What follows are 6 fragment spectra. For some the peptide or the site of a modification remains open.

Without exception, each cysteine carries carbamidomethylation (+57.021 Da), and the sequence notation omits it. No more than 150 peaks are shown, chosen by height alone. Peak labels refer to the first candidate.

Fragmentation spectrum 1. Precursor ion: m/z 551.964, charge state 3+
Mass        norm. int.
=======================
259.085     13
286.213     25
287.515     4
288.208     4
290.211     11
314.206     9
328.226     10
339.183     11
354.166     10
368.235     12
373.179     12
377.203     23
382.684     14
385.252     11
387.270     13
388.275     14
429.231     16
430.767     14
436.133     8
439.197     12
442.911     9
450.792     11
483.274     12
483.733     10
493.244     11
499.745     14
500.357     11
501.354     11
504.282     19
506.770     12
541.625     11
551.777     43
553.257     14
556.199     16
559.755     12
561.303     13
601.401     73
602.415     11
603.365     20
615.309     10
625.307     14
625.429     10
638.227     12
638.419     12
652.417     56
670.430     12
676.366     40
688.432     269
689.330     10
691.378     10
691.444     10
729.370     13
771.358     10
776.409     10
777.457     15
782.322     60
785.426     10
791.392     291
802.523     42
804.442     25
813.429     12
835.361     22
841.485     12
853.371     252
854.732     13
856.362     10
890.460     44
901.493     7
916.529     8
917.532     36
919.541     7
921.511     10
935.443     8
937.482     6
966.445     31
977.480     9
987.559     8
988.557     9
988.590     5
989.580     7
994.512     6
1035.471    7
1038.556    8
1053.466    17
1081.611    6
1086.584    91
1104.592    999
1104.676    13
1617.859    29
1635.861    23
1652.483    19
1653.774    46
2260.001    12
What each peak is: y3+ +VLR at 387.270 | y4+ +I at 500.357 | y5+ +T at 601.401 | y6+ +S at 688.432 | b6+ at 782.322 | b7+ +A at 853.371 | b8+ +I at 966.445 | b8++ at 483.733 | b9+ +S at 1053.466 | y6-H2O+ at 670.430 | b7-H2O+ at 835.361 | b9-H2O+ at 1035.471 | b11-H2O++ at 625.307 | internal TIV at 314.206
Potential peptides: {"HEK[hydroxyisobutyryl]EDGAISTIVLR": 0.35}

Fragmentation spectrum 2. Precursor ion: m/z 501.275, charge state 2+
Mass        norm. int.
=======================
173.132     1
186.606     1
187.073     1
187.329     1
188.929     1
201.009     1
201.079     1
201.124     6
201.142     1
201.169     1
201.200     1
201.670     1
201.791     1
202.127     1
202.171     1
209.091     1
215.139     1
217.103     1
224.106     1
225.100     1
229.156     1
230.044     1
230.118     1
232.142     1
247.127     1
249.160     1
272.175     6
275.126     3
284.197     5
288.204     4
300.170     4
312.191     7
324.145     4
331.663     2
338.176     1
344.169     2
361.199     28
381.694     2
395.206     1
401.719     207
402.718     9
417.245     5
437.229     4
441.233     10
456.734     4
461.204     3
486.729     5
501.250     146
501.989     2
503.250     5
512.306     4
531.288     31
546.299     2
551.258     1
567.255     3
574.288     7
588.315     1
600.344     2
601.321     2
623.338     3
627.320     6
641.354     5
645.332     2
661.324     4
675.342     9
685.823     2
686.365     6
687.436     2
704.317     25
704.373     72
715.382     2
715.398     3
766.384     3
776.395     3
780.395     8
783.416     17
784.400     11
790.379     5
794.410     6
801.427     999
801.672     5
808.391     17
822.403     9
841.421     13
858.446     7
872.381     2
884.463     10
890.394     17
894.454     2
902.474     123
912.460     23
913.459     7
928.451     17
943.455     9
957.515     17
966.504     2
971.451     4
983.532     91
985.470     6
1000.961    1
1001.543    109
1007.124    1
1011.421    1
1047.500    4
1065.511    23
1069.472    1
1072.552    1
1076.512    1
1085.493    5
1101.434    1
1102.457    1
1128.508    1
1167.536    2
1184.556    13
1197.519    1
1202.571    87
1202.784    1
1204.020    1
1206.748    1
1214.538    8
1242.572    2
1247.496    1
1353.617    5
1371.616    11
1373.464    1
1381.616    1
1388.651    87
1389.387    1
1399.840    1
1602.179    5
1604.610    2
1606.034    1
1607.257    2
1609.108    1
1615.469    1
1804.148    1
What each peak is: y2+ +WR at 361.199 | y4+ +K[hydroxyisobutyryl]E at 704.373 | y5+ +P at 801.427 | y6+ +T at 902.474 | b2+ +VT at 201.124 | b4+ +PK[hydroxyisobutyryl] at 512.306 | b5+ +E at 641.354 | y2-NH3+ at 344.169 | y4-H2O+ at 686.365 | y5-H2O+ at 783.416 | y5-NH3+ at 784.400 | y6-H2O+ at 884.463 | b5-H2O+ at 623.338 | a2+ at 173.132 | prec+ at 1001.543 | internal PK[hydroxyisobutyryl]-CO at 284.197 | internal PK[hydroxyisobutyryl] at 312.191 | internal PK[hydroxyisobutyryl]E at 441.233
Potential peptides: {"VTPK[hydroxyisobutyryl]EWR": 0.90}
Taxon: Mus musculus

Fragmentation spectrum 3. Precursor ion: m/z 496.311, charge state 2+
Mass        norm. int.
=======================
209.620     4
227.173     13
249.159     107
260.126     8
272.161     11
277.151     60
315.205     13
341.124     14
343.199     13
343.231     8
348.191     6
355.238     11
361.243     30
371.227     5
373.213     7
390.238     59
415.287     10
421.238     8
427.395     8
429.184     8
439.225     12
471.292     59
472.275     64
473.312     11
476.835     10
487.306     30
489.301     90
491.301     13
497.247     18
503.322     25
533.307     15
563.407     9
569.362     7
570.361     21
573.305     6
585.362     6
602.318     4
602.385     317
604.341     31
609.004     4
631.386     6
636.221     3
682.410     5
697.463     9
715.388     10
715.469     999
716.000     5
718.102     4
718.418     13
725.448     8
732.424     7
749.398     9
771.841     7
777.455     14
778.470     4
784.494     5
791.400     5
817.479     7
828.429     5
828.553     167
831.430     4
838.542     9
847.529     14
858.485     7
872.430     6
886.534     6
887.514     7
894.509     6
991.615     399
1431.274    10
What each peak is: y2+ +K[hydroxyisobutyryl]K at 361.243 | y3+ +Q at 489.301 | y4+ +I at 602.385 | y5+ +L at 715.469 | y6+ +L at 828.553 | b2+ +YL at 277.151 | b3+ +L at 390.238 | b4+ +I at 503.322 | y2-H2O+ at 343.231 | y3-H2O+ at 471.292 | y3-NH3+ at 472.275 | y4-NH3+ at 585.362 | a2+ at 249.159 | prec-H2O++ at 487.306 | prec+ at 991.615 | internal LL at 227.173 | internal QK[hydroxyisobutyryl] at 343.199 | internal LIQK[hydroxyisobutyryl] at 569.362
Potential peptides: {"YLLIQK[hydroxyisobutyryl]K": 0.85}
Taxon: Mus musculus

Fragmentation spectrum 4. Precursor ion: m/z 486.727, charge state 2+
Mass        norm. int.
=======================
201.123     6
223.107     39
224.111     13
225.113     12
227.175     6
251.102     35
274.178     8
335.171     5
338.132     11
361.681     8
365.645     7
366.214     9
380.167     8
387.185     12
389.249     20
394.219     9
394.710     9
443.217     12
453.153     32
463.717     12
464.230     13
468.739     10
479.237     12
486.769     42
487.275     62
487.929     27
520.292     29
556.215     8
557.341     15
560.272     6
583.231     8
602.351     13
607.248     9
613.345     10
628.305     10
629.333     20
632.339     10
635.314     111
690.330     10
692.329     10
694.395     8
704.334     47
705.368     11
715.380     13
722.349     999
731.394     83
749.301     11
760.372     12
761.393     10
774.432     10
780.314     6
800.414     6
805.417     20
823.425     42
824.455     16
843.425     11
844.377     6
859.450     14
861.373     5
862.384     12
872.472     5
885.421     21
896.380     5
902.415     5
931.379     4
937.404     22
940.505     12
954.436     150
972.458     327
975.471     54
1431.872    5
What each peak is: y2+ +K[hydroxyisobutyryl]R at 389.249 | y3+ +M at 520.292 | y4+ +D at 635.314 | y5+ +S at 722.349 | y5++ at 361.681 | y6+ +Y at 885.421 | y6++ at 443.217 | b2+ +SY at 251.102 | b3+ +S at 338.132 | b4+ +D at 453.153 | y5-H2O+ at 704.334 | b6-H2O+ at 780.314 | a2+ at 223.107 | a2+ isotope at 224.111
Potential peptides: {"SYSDMK[hydroxyisobutyryl]R": 0.90}

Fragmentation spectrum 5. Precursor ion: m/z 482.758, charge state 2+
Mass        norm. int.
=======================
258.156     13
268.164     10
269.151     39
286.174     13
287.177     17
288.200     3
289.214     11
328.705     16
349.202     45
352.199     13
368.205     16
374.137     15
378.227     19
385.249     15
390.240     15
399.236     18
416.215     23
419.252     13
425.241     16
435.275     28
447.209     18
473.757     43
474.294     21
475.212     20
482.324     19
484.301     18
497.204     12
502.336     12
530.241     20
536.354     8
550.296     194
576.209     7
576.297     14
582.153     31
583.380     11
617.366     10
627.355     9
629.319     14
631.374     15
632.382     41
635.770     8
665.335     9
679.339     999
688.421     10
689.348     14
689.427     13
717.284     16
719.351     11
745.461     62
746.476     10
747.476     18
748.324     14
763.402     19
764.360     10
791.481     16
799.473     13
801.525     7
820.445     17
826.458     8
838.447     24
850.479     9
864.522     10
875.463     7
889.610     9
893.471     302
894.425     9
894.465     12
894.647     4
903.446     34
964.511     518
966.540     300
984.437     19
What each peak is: y2+ +LR at 288.200 | y3+ +F at 435.275 | y4+ +D at 550.296 | y5+ +E at 679.339 | y6+ +K[hydroxyisobutyryl] at 893.471 | b2+ +AK[hydroxyisobutyryl] at 286.174 | b4+ +ED at 530.241 | y6-H2O+ at 875.463 | b2-H2O+ at 268.164 | b2-NH3+ at 269.151 | prec-H2O++ at 473.757 | prec+ at 964.511
Potential peptides: {"AK[hydroxyisobutyryl]EDFLR": 0.90}
Taxon: Mus musculus

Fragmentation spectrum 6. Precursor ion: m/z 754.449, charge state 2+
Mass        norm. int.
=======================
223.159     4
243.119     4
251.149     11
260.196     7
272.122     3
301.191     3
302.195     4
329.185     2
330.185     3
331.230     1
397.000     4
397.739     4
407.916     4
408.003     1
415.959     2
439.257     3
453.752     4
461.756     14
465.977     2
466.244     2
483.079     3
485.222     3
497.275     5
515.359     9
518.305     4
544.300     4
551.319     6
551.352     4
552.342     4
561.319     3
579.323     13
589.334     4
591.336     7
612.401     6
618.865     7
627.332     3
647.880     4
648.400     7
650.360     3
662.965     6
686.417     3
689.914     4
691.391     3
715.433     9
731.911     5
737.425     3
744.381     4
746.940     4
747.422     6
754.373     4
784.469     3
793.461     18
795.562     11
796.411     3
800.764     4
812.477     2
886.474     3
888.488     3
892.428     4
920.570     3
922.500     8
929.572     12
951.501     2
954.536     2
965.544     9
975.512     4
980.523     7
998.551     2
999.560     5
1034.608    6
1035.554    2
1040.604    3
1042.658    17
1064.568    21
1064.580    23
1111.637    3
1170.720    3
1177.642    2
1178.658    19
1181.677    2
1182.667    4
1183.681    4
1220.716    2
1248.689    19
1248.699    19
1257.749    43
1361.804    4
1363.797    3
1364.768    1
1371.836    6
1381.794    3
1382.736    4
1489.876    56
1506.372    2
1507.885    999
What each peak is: y2+ +LK at 260.196 | y5+ +ALA at 515.359 | y7+ +EA at 715.433 | y8+ +K[hydroxyisobutyryl] at 929.572 | y9+ +I at 1042.658 | y10+ +Q at 1170.720 | y11+ +S at 1257.749 | b2+ +HL at 251.149 | b4+ +SQ at 466.244 | b5+ +I at 579.323 | b6+ +K[hydroxyisobutyryl] at 793.461 | b7+ +E at 922.500 | b7++ at 461.756 | b8++ +A at 497.275 | b9+ +A at 1064.568 | b10++ +L at 589.334 | b11+ +A at 1248.699 | b5-H2O+ at 561.319 | a2+ at 223.159 | prec+ at 1507.885
Potential peptides: {"HLSQIK[hydroxyisobutyryl]EAALALK": 0.40}

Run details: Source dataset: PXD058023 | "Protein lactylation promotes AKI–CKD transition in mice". The sample material stems from Mus musculus. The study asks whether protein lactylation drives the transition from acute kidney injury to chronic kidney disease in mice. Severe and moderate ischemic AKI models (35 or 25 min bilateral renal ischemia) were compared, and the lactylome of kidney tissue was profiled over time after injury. Kidney tissue ground in liquid nitrogen and lysed in 8 M urea with deacetylase inhibitors (NAM, TSA). Proteins reduced with DTT, alkylated with iodoacetamide and digested with trypsin. Lactyl-lysine peptides enriched, analysed by LC-MS/MS on a timsTOF Pro. Digested with trypsin. Instrument for these spectra: timsTOF Pro. Peaks come from MaxQuant's processed lists, in which most multiply charged fragments are given as 1+.